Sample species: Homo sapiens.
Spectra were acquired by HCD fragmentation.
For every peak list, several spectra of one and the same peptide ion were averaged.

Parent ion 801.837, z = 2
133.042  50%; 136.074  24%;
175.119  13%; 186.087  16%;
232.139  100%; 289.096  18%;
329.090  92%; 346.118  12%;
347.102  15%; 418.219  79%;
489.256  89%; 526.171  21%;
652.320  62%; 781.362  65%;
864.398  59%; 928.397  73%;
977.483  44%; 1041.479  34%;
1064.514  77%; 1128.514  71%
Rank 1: EGC[+57.0215]QSLM[+15.9949]EYAWGR
P(correct): 99%
Lower-ranked matches: -
Modified residues: carbamidomethylation on C3 and oxidation on M7
Elemental formula: C67H99N19O23S2
Monoisotopic mass: 1601.6603 Da
Explained intensity: 96%
Bonds covered: 10 of 12
Protein match: p53 apoptosis effector related to PMP-22 (PERP, Q96FX8)
Fragment ions: Imm-C(cam) 133.04 | Imm-Y 136.07 | y_1+ 175.12 | y_2+ 232.14 | C[+57.0215]Q internal 289.10 | b_3-H2O+ 329.09 | GC[+57.0215]Q internal 346.12 | b_3+ 347.10 | y_3+ 418.22 | y_4+ 489.26 | y_5+ 652.32 | y_6+ 781.36 | y_7-CH4SO+ 864.40 | y_7+ 928.40 | y_8-CH4SO+ 977.48 | y_8+ 1041.48 | y_9-CH4SO+ 1064.51 | y_9+ 1128.51